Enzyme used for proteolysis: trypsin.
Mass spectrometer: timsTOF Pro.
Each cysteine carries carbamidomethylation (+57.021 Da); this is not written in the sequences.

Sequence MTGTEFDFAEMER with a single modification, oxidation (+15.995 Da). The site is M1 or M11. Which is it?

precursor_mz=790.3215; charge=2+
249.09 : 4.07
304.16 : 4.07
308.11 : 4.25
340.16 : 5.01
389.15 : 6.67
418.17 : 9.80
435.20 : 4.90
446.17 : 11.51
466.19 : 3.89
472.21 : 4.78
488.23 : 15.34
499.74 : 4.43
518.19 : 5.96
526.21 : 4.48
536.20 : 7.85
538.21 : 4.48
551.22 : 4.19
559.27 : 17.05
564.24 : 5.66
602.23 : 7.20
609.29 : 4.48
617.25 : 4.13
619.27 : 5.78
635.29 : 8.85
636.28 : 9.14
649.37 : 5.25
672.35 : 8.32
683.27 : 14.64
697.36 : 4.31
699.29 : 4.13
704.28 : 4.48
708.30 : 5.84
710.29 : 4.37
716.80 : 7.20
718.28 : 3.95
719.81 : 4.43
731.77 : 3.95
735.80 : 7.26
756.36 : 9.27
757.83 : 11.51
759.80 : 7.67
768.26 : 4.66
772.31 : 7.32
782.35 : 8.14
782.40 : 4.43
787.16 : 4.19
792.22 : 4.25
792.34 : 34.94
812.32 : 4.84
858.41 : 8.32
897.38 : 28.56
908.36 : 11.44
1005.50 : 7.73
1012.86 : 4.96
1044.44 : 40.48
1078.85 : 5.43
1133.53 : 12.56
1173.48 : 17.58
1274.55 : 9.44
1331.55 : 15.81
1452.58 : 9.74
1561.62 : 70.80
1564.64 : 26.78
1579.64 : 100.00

M1 is the site: M[+15.9949]TGTEFDFAEMER. y7 at 897.38, y8 at 1044.44 and y9 at 1173.48 will fit M1 but will not fit M11.

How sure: 0.99
Peak assignments: precursor (1579.64), y8 (1044.44), y7 (897.38), y9 (1173.48), y11 (1331.55), b6 (683.27), y3-NH3 (418.17), y10 (1274.55), y5 (635.29), y6 (782.35), b5 (536.20), y12++ (716.80), b4-H2O (389.15), b5-H2O (518.19), y12-NH3++ (708.30), b6-CH4SO (619.27), y4 (564.24), y3 (435.20), b2 (249.09), y2 (304.16)